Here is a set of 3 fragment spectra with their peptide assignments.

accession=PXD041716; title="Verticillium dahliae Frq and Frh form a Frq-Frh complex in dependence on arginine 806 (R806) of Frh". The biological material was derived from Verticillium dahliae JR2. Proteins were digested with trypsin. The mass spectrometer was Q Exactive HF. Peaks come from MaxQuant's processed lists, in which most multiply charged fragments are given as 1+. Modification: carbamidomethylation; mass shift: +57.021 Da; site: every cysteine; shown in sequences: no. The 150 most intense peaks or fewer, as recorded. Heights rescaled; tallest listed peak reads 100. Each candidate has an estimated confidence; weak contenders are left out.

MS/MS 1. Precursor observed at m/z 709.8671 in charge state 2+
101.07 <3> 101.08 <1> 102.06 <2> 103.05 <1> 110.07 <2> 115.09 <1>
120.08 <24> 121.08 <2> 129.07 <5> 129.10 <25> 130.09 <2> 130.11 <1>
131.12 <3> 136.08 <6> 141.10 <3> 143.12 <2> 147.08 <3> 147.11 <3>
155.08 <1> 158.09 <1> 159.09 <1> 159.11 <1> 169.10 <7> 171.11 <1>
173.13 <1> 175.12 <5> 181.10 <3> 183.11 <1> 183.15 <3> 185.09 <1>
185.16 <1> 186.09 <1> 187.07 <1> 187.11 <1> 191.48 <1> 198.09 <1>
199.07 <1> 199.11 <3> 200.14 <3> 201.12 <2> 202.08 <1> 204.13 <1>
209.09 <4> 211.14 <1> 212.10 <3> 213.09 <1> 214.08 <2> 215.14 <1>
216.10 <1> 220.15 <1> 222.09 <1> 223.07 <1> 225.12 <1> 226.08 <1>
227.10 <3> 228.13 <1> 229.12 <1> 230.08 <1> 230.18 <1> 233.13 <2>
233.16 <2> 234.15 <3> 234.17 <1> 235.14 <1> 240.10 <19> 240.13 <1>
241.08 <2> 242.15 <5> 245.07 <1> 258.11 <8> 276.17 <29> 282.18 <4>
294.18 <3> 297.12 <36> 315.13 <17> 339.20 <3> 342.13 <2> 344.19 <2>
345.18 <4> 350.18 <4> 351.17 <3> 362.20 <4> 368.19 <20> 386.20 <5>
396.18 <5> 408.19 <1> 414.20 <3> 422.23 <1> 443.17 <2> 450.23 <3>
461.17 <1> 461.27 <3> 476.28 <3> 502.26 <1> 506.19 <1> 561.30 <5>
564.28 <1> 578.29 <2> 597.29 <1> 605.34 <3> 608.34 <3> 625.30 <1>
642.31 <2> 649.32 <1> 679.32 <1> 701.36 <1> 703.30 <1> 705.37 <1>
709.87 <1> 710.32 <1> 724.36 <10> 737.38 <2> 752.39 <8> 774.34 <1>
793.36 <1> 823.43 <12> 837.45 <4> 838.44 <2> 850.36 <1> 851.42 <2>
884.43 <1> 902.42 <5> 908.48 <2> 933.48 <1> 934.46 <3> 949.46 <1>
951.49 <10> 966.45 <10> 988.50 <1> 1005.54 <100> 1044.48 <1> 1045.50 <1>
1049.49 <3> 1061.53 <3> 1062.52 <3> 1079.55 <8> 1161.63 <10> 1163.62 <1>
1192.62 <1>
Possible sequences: {"EQGVPAIYGIDTR": 0.99}
Mods: none; Chemical formula: C62H99N17O21; Precursor error: -0.3 ppm; Intensity explained: 51%; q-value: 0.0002; Order taken from the database: E1-Q2, G9-D11
Labelled peaks:
imm Q 101.07
a1 102.06
imm Y 136.08
PA-CO internal 141.10
GI-CO internal 143.12
y1-NH3 158.09
PA internal 169.10
GI internal 171.11
y1 175.12
QG internal 186.09
ID-CO internal 201.12
ID internal 229.12
b2-H2O 240.10
b2-NH3 241.08
b2 258.11
y2 276.17
PAI internal 282.18
b3-H2O 297.12
b3 315.13
a4 386.20
b4-H2O 396.18
b4 414.20
y5 561.30
b6-H2O 564.28
precursor-NH3++ 701.36
y6 724.36
y7 837.45
y8 908.48
y9-NH3 988.50
y9 1005.54
y11 1161.63

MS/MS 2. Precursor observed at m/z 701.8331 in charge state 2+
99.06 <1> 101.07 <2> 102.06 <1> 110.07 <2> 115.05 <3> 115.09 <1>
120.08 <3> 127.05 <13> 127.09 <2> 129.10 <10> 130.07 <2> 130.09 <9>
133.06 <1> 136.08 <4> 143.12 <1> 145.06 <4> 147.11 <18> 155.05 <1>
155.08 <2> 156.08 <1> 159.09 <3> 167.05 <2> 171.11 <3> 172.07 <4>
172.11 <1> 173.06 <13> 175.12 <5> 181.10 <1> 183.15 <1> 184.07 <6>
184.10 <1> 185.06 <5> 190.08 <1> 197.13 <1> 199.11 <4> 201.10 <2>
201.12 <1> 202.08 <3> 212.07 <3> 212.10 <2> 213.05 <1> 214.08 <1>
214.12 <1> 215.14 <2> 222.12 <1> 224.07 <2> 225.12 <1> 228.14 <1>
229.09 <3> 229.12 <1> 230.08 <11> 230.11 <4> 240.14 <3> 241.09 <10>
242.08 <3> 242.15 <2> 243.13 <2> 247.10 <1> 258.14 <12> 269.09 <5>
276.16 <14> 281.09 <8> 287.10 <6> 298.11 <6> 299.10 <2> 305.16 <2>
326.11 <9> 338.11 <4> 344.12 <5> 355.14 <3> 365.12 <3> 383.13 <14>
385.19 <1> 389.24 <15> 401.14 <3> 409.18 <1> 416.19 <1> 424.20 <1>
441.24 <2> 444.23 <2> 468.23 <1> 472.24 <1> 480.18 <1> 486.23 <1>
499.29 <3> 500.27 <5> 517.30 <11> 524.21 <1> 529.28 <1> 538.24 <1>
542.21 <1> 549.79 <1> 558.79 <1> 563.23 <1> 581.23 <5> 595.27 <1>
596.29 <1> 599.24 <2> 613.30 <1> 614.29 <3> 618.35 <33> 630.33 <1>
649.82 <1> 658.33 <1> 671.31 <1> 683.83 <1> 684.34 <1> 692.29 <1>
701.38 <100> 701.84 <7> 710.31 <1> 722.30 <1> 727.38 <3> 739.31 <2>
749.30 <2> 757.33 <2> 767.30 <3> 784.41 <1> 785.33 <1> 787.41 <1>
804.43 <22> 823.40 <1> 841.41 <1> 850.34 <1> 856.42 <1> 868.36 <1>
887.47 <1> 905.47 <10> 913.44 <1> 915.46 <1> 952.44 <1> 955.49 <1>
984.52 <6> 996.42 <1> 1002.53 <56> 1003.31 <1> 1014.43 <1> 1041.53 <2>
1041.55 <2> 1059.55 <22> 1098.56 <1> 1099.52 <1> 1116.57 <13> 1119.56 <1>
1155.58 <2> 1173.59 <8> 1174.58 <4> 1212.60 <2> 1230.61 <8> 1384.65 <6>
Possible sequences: {"GDGGGGPTWTQLEK": 0.99}
Mods: none; Chemical formula: C60H91N17O22; Precursor error: -0.6 ppm; Intensity explained: 63%; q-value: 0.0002; Order taken from the database: G1-D2
Labelled peaks:
imm Q 101.07
imm E 102.06
GG internal 115.05
GP-CO internal 127.09
y1-H2O 129.10
y1-NH3 130.09
a2 145.06
y1 147.11
b2-H2O 155.05
GP internal 155.08
imm W 159.09
PT-CO internal 171.11
GGG internal 172.07
b2 173.06
PT-H2O internal 181.10
PT internal 199.11
a3 202.08
b3-H2O 212.07
GGP internal 212.10
LE-CO internal 215.14
LE-H2O internal 225.12
GGGG internal 229.09
b3 230.08
TQ internal 230.11
QL internal 242.15
LE internal 243.13
y2-H2O 258.14
b4-H2O 269.09
y2 276.16
b4 287.10
b5-H2O 326.11
b5 344.12
b6-H2O 383.13
PTW internal 385.19
y3 389.24
b6 401.14
WTQ internal 416.19
y7-H2O++ 444.23
TQLE internal 472.24
PTWT internal 486.23
y4-NH3 500.27
y4 517.30
WTQL internal 529.28
y10-H2O++ 549.79
y10++ 558.79
b8-H2O 581.23
b8 599.24
PTWTQ internal 614.29
y5 618.35
precursor++ 701.84
PTWTQL internal 727.38
b9-H2O 767.30
y6 804.43
b10-H2O 868.36
y7-H2O 887.47
y7 905.47
y8-H2O 984.52
b11-H2O 996.42
y8 1002.53
b11 1014.43
y9-H2O 1041.53
y9 1059.55
y10-H2O 1098.56
y10 1116.57
y11-H2O 1155.58
y11 1173.59
y12-H2O 1212.60
y12 1230.61

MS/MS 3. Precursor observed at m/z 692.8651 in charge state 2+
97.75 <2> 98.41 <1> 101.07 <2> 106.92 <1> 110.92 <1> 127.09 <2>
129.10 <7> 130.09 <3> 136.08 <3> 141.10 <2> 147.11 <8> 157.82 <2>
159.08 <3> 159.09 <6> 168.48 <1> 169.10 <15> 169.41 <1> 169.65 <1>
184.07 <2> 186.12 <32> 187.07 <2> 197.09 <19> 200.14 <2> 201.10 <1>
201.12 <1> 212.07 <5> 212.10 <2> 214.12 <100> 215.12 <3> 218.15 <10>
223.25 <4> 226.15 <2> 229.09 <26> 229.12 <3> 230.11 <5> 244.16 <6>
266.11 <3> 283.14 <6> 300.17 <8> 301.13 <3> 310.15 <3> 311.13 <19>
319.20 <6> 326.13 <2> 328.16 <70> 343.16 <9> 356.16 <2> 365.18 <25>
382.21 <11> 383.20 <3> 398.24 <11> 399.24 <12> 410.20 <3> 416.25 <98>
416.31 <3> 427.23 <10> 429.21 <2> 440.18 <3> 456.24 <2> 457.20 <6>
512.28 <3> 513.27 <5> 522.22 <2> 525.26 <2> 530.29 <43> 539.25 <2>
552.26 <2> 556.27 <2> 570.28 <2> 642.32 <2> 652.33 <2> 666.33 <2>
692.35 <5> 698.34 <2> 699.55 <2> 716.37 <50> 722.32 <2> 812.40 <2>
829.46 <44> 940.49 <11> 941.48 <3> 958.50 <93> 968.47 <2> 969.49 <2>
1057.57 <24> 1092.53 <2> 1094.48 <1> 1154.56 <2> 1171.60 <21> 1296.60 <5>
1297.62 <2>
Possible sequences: {"VNNVELWNPTAK": 0.99}
Mods: none; Chemical formula: C62H97N17O19; Precursor error: +0.7 ppm; Intensity explained: 83%; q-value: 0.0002; Order taken from the database: V1-N2
Labelled peaks:
y1-H2O 129.10
y1-NH3 130.09
y1 147.11
imm W 159.09
a2 186.12
b2-NH3 197.09
y2-H2O 200.14
NN-CO internal 201.10
y2-NH3 201.12
NP internal 212.10
b2 214.12
b2 isotope 215.12
y2 218.15
NN internal 229.09
VE internal 229.12
a3 300.17
WN internal 301.13
b3-H2O 310.15
b3-NH3 311.13
y3 319.20
b3 328.16
NVE internal 343.16
y4-H2O 398.24
a4 399.24
b4-NH3 410.20
y4 416.25
b4 427.23
ELW internal 429.21
NVEL internal 456.24
NNVE internal 457.20
y5-H2O 512.28
y5-NH3 513.27
y5 530.29
b5-NH3 539.25
b5 556.27
b6-NH3 652.33
y6 716.37
y7 829.46
y8-H2O 940.49
y8 958.50
y9 1057.57
y10 1171.60